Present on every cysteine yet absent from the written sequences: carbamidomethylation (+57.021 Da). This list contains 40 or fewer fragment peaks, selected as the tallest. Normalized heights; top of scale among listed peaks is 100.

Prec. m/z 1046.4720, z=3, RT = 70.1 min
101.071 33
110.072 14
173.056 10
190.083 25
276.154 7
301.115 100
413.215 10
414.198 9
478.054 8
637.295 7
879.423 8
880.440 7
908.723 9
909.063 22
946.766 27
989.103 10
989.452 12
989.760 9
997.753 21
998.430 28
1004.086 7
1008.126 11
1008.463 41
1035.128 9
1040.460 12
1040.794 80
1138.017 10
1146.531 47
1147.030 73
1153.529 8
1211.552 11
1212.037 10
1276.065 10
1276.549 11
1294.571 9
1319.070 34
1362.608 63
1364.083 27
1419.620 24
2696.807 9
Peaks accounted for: immonium Q = 101.071 | immonium H = 110.072 | b2 = 173.056 | y2 = 276.154 | b3 = 301.115 | y3 = 413.215 | b4 = 414.198 | y5 = 637.295 | y7 = 879.423 | y26^3 = 1008.126 | parent-H2O^3 = 1040.460 | parent-NH3^3 = 1040.794 | y19-NH3^2 = 1138.017 | y19^2 = 1146.531 | y19^2 isotope = 1147.030 | b23^2 = 1294.571 | y22^2 = 1319.070 | y23^2 = 1362.608
Candidate: N[+0.9840]GQISSEEPKQEEEREQGSDEISHHEK
Chance of being right: 85%
Theoretical neutral mass: 3136.3817 Da
Explained intensity: 61%
Backbone bonds with an ion: 11 of 26
Species: Homo sapiens

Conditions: The sample analysed here came from Homo sapiens. Experimental condition: fraction: 09. Digestion: trypsin. Frag. method: HCD.